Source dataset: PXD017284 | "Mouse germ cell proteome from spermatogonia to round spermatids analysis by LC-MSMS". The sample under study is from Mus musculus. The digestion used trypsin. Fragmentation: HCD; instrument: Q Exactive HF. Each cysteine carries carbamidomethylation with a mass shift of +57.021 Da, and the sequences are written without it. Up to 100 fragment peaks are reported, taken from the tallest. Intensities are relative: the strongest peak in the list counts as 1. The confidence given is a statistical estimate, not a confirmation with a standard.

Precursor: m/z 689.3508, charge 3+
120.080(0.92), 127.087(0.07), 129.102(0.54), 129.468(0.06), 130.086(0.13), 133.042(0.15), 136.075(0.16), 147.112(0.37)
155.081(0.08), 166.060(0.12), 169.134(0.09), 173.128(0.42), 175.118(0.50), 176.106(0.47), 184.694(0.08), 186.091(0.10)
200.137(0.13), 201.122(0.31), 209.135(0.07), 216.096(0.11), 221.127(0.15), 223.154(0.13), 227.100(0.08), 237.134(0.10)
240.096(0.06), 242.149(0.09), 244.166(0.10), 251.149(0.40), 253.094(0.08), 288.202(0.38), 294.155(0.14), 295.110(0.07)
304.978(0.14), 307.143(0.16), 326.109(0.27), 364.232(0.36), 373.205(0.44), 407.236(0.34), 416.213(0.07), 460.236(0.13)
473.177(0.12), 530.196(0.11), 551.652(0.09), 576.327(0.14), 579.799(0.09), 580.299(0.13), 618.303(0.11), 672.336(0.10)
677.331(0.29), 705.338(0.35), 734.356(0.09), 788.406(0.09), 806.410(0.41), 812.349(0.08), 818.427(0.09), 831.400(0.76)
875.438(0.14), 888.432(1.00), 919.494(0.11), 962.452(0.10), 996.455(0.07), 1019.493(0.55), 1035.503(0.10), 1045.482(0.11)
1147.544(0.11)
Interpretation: VHGLPSTNLQGSGLSTGSPEK
Match confidence: 0.99
Formula: C87H144N26O32 | Calculated mass: 2065.0440 Da | Matched intensity: 31% | Cleavages seen: 13 of 20 | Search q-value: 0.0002 | Source protein: Centrobin (Cntrob, Q8CB62) | Location: 765-785 | Precursor neutral mass: 2065.031 Da
Peak labels:
y11	1019.493
y1-H2O	129.102
y3	373.205
b8	806.410
y1	147.112
y7	705.338
b4	407.236
y9	875.438
b3	294.155
y1-NH3	130.086
y4	460.236
b9	919.494
y12	1147.544
y6	618.303
b2	237.134
b8-H2O	788.406
y8	818.427
STNL internal	416.213
a2	209.135